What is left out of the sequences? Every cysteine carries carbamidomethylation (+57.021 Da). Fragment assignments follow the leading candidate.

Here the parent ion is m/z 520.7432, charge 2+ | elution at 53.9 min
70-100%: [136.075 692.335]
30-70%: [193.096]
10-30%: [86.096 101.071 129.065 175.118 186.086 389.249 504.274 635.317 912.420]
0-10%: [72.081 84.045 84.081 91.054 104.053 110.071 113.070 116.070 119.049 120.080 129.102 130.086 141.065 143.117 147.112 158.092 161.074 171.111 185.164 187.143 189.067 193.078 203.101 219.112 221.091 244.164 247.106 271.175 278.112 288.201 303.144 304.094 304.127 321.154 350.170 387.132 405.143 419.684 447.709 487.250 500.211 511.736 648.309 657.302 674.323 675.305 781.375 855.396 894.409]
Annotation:
175.118,y1 +R
288.201,y2 +I
389.249,y3 +T
504.274,y4 +D
635.317,y5 +M
692.335,y6 +G
855.396,y7 +Y
912.420,y8 +G
129.065,b2 +GA
186.086,b3 +G
271.175,y2-NH3
487.250,y4-NH3
674.323,y6-H2O
675.305,y6-NH3
894.409,y8-H2O
447.709,y8-H2O++
101.071,a2
158.092,a3
511.736,precursor-H2O++
161.074,int. GM-CO
189.067,int. GM
193.096,int. GY-CO
221.091,int. GY
278.112,int. GYG
304.094,int. GMD
405.143,int. GMDT
86.096,imm L/I
104.053,imm M
136.075,imm Y
Candidate: GAGYGMDTIR (prob. 0.99)
Mods: none
Chemical formula: C43H69N13O15S
Error: -3.7 ppm
Matched intensity: 82%
Backbone bonds with an ion: 8 of 9
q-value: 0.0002
Protein match: 2-oxoisovalerate dehydrogenase subunit alpha (MEDL_18244, A0A8S3R720)
Residues the ladder does not order: G1-A2

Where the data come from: The sample material stems from Mytilus edulis. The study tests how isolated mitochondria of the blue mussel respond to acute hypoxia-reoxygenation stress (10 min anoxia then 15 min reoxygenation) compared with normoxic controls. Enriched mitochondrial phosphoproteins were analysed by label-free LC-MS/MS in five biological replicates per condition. The sample: material: digestive gland mitochondria; extract: phosphoprotein enrichment; treatment: hypoxia-reoxygenation (10 min anoxia, 15 min reoxygenation). Digest: trypsin. These spectra were measured on Q Exactive.